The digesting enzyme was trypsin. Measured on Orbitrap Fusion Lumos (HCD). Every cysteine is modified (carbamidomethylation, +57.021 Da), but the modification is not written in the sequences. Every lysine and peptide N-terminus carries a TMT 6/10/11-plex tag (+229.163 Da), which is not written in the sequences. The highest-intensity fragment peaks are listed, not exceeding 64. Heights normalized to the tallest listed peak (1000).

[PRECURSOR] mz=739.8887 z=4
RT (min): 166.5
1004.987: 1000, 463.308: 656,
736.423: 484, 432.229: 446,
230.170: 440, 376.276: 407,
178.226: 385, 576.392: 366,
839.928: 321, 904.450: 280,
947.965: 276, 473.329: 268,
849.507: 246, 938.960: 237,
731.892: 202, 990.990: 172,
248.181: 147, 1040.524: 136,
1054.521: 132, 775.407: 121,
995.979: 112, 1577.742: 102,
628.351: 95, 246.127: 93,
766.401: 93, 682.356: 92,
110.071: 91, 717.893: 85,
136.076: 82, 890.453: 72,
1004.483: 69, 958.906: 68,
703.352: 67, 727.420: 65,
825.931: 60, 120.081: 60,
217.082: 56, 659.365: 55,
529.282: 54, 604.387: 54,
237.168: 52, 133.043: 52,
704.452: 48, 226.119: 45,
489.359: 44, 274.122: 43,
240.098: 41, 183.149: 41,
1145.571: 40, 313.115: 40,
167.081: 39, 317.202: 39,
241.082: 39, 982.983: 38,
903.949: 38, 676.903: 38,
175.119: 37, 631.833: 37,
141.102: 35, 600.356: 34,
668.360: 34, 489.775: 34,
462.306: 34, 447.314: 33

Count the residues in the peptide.
The peptide is 22 residues long.

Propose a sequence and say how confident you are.
SDPVVSYRETVSEESNVLCLSK
Probability correct: 0.99

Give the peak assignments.
imm. C(cam) at 133.043 | imm. Y at 136.076 | int. SE at 217.082 | tag ion at 230.170 | int. LC-CO at 246.127 | int. LC at 274.122 | b1 at 317.202 | y1 at 376.276 | b2 at 432.229 | y2 at 463.308 | b3 at 529.282 | y3 at 576.392 | a4 at 600.356 | b4 at 628.351 | b9++ at 631.833 | b10++ at 682.356 | b5 at 727.420 | b11++ at 731.892 | y4 at 736.423 | b12-H2O++ at 766.401 | b12++ at 775.407 | b13++ at 839.928 | y5 at 849.507 | y14-NH3++ at 903.949 | b14++ at 904.450 | b15-H2O++ at 938.960 | b15++ at 947.965 | b16-H2O++ at 995.979 | b16++ at 1004.987 | b17++ at 1054.521

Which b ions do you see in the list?
b1, b2, b3, b4, b5, b9, b10, b11, b12, b13, b14, b15, b16 and b17.